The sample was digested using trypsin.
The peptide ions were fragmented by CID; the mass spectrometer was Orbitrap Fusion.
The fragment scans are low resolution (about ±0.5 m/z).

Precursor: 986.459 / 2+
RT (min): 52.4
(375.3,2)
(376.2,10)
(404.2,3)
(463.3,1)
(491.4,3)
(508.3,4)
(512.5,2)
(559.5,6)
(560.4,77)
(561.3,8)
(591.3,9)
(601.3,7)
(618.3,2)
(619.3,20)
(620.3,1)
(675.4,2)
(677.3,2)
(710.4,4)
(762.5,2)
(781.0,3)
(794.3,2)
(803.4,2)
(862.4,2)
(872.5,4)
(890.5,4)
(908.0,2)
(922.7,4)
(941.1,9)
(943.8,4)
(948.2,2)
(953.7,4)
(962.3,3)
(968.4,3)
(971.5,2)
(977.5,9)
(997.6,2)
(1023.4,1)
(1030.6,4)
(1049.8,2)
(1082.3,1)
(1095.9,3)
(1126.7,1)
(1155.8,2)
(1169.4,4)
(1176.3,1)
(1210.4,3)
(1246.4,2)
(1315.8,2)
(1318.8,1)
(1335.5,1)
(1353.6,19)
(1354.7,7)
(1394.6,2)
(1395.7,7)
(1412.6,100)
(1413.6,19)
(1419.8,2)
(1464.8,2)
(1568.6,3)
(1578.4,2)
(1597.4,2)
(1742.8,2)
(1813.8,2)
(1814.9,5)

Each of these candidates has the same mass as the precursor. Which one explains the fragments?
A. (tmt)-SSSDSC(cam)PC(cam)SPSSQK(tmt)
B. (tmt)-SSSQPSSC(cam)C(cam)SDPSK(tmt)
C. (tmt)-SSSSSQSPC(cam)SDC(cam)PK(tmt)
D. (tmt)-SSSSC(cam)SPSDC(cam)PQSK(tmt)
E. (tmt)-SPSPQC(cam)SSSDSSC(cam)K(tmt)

B = (tmt)-SSSQPSSC(cam)C(cam)SDPSK(tmt). Matched fragment ions of the b and y series: 7 for A, 18 for B, 6 for C, 8 for D and 3 for E.

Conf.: 99%
Annotation: a2 or y1 (376.2), b2 (404.2), b3 (491.4), y3 (560.4), y3 M+1 (561.3), a4 (591.3), b4-H2O (601.3), b4 (619.3), b4 M+1 (620.3), y4 (675.4), y5 (762.5), b6 (803.4), b7-H2O (872.5), b7 (890.5), parent-H2O++ (977.5), y8 (1169.4), b9 (1210.4), y10 (1353.6), y10 M+1 (1354.7), b11-H2O (1394.6), b11-NH3 (1395.7), b11 (1412.6), b11 M+1 (1413.6)